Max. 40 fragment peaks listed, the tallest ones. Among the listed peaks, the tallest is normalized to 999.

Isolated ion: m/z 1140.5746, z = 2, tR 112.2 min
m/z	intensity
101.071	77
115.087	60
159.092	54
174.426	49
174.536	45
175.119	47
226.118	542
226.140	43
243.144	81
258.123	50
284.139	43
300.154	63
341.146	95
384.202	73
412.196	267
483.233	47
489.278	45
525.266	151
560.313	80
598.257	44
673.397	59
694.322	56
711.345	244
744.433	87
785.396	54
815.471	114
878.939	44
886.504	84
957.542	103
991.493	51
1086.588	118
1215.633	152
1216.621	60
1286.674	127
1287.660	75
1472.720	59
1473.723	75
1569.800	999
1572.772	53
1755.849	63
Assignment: ALDPQWPWAEEAAAALANLSR 99%
Formula: C103H154N28O31; Error: +0.5 ppm; Explained intensity: 80%; Bonds covered: 14 of 20; From protein: Protein HGH1 homolog (HGH1, Q9BTY7); Protein positions: 113-133
Peak labels:
| m/z | ion |
|---|---|
| 101.071 | immonium Q |
| 159.092 | immonium W |
| 175.119 | y1 |
| 226.118 | internal PQ |
| 258.123 | internal WA |
| 284.139 | internal WP |
| 300.154 | b3 |
| 341.146 | internal DPQ |
| 412.196 | internal PQW |
| 489.278 | y4 |
| 525.266 | b5 |
| 560.313 | y5 |
| 673.397 | y6 |
| 694.322 | b6-NH3 |
| 711.345 | b6 |
| 744.433 | y7 |
| 785.396 | y15^2 |
| 815.471 | y8 |
| 886.504 | y9 |
| 957.542 | y10 |
| 1086.588 | y11 |
| 1215.633 | y12 |
| 1286.674 | y13 |
| 1569.800 | y15 |

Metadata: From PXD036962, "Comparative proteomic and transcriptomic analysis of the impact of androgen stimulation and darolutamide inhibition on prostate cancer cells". Species sampled: Homo sapiens. Sample conditions: strain: VCaP; material: prostate cancer cell line. Protease for the digest: trypsin. Instrument: Q Exactive Plus (fragmentation by HCD).